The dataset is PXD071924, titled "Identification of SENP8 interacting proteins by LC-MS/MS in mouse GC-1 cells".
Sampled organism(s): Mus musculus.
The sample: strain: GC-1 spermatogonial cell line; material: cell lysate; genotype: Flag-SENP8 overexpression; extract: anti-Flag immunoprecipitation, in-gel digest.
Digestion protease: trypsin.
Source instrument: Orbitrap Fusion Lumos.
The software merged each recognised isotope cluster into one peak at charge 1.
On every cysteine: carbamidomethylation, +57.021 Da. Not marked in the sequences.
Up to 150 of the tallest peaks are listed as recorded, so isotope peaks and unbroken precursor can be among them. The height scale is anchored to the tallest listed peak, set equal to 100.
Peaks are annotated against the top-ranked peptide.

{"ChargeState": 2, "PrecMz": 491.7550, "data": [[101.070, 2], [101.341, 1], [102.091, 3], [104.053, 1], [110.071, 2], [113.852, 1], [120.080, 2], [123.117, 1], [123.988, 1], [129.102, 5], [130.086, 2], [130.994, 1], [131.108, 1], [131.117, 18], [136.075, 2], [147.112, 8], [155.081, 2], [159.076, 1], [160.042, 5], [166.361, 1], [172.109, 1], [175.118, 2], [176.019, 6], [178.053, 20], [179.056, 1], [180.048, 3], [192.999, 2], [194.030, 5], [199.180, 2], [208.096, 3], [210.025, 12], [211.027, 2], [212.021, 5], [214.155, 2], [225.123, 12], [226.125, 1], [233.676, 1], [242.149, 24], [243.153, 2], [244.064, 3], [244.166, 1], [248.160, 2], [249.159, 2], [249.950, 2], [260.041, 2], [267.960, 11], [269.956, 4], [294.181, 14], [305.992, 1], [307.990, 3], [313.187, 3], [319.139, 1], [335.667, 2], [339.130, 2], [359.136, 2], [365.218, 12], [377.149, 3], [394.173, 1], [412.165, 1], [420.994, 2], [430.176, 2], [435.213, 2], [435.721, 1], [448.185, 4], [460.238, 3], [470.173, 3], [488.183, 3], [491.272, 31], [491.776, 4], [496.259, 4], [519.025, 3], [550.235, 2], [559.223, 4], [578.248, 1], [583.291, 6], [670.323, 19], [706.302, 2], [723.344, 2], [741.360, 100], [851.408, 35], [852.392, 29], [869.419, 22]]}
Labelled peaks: 741.360 = y7, 851.408 = y8-18, 852.392 = y8-17, 242.149 = b2, 869.419 = y8, 670.323 = y6, 294.181 = y2, 225.123 = b2-17, 365.218 = y3, 147.112 = y1, 583.291 = y5, 129.102 = y1-18, 496.259 = y4, 377.149 = internal ASSM, 313.187 = b3, 214.155 = a2, 130.086 = y1-17, 335.667 = y6^2, 243.153 = b2 isotope, 120.080 = imm. F, 723.344 = y7-18, 101.070 = imm. Q, 435.213 = y8^2, 159.076 = internal AS, 226.125 = b2-17 isotope, 104.053 = imm. M
Peptide candidates:
1. IQASSMAFK, 99%
Molecular formula: C43H71N11O13S | Precursor error: +0.1 ppm | Cleavages seen: 8 of 8 | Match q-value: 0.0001 | Species: Mus musculus